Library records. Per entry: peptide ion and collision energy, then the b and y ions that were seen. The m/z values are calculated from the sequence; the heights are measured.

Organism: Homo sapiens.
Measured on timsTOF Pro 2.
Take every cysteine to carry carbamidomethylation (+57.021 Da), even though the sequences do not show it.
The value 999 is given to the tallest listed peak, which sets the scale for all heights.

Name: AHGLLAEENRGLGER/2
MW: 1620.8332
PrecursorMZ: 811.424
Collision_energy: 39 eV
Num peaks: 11
379.21 180 b(4)
492.29 416 b(5)
531.29 999 y(5)
563.33 624 b(6)
687.39 153 y(6)
930.48 680 y(8)
1059.52 347 y(9)
1130.55 166 y(10)
1243.64 680 y(11)
1413.74 139 y(13)
1447.73 291 b(14)

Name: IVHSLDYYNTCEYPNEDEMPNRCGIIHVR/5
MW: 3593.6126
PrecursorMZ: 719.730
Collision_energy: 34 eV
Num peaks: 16
350.22 300 b(3)
411.25 633 y(3)
524.33 389 y(4)
553.27 111 b(9)++
603.79 289 b(10)++
611.34 999 y(10)++
665.36 422 b(6)
676.86 266 y(11)++
741.38 511 y(12)++
798.89 621 y(13)++
828.43 266 b(7)
863.41 289 y(14)++
935.41 111 b(15)++
968.96 999 y(16)++
1050.49 710 y(17)++
1245.55 244 y(20)++

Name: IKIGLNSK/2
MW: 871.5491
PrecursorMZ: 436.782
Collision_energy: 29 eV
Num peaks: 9
234.14 356 y(2)
348.19 106 y(3)
355.27 389 b(3)
412.29 46 b(4)
461.27 185 y(4)
518.29 958 y(5)
631.38 999 y(6)
639.42 171 b(6)
759.47 342 y(7)

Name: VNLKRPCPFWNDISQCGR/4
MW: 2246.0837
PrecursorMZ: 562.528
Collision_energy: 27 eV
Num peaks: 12
214.12 112 b(2)
392.17 213 y(3)
520.23 56 y(4)
556.81 140 b(9)++
607.26 999 y(5)
611.40 140 b(5)
649.84 421 b(10)++
706.87 264 b(11)++
720.35 67 y(6)
764.38 314 b(12)++
835.37 174 y(7)
868.48 73 b(7)

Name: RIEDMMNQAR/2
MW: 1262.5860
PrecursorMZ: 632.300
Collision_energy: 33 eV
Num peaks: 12
399.24 605 b(3)
488.26 504 y(4)
514.26 999 b(4)
619.30 404 y(5)
645.30 222 b(5)
750.34 212 y(6)
776.34 616 b(6)
865.37 303 y(7)
890.39 212 b(7)
994.41 525 y(8)
1089.48 101 b(9)
1107.49 888 y(9)

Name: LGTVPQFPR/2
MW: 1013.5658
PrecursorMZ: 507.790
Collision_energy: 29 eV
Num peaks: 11
272.16 65 b(3)
272.17 196 y(2)
419.24 121 y(3)
468.28 56 b(5)
547.30 210 y(4)
644.35 999 y(5)
743.41 103 b(7)
743.42 154 y(6)
840.46 51 b(8)
844.47 51 y(7)
901.49 252 y(8)